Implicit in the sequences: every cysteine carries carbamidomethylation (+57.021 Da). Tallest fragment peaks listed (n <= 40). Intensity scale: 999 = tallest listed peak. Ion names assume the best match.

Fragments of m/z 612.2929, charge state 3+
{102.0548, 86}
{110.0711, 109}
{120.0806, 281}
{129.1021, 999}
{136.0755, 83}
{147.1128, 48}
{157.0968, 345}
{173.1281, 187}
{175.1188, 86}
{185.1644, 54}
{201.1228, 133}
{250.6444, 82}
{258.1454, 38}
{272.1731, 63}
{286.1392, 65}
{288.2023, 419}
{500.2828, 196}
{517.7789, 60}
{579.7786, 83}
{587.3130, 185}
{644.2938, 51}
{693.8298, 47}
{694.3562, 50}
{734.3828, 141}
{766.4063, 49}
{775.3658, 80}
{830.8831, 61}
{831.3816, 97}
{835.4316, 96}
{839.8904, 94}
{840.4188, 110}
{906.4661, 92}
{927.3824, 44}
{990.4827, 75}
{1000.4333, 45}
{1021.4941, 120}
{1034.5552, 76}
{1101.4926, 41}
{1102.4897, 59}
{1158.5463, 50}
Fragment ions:
mz,ion
102.05,E immonium
110.07,H immonium
120.08,F immonium
129.10,a2
136.08,Y immonium
157.10,b2
175.12,y1
250.64,y4^2
258.15,a3
286.14,b3
288.20,y2
500.28,y4
579.78,y10^2
587.31,y5
644.29,y11^2
693.83,y12^2
734.38,y6
775.37,y13^2
830.88,b15^2
831.38,y14-17^2
835.43,y7
839.89,y14^2
906.47,y8
1000.43,b9
1021.49,y9
1101.49,b10
1158.55,y10
Possible peptides:
1) GVEYVEHDATFSPDLR: high
Modifications: none
Chemical formula: C81H119N21O28
Theoretical neutral mass: 1833.8533 Da
Backbone bonds with an ion: 13 of 15
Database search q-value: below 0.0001
Stretches of unproven order: G1-V2, P13-D14

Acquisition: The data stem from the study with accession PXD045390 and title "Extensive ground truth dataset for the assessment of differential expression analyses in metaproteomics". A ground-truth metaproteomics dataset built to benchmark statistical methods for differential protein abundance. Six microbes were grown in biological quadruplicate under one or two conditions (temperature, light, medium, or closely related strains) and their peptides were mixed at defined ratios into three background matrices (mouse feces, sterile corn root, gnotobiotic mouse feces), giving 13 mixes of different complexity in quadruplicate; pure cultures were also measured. Digestion protease: trypsin. MS2 spectra: HCD, acquired on Orbitrap Exploris 480.